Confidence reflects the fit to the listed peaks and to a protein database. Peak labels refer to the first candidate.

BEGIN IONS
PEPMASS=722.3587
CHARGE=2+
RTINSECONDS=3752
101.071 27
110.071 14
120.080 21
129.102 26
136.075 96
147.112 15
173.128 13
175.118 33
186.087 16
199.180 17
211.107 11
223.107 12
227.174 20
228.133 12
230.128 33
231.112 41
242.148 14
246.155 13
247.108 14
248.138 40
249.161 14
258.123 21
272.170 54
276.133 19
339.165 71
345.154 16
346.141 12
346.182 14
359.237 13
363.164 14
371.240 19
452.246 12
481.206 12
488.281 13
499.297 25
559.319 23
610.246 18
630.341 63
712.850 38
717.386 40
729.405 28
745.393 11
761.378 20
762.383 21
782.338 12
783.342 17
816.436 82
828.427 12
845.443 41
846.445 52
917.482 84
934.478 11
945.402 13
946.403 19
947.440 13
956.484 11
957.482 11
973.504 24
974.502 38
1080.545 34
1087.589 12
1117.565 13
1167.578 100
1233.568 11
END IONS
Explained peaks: 175.12 y(1) +R | 272.17 y(2) +P | 371.24 y(3) +V | 499.30 y(4) +Q | 630.34 y(5) +M | 729.41 y(6) +V | 816.44 y(7) +S | 917.48 y(8) +T | 1080.55 y(9) +Y | 1167.58 y(10) +S | 276.13 b(2) +QF | 363.16 b(3) +S | 258.12 b(2)-H2O | 345.15 b(3)-H2O | 346.14 b(3)-NH3 | 610.25 b(5)-NH3 | 101.07 a(1) | 248.14 a(2) | 712.85 precursor-H2O++ | 228.13 internal QV | 120.08 immonium F | 136.08 immonium Y
Possible sequences:
1) QFSYTSVMQVPR with an M+1 precursor, probability 90%
Chemical formula: C64H99N17O19S
Calculated mass: 1441.7024 Da
Precursor neutral mass: 1442.703 Da (M+1 peak)
Order not shown by the fragments: Q1-F2

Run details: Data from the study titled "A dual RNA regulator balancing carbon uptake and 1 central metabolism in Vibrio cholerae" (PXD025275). Sample: Vibrio cholerae O1 biovar El Tor str. N16961. Proteins were subjected to digestion with trypsin. Instrument used: Q Exactive Plus. Fragmentation used: HCD.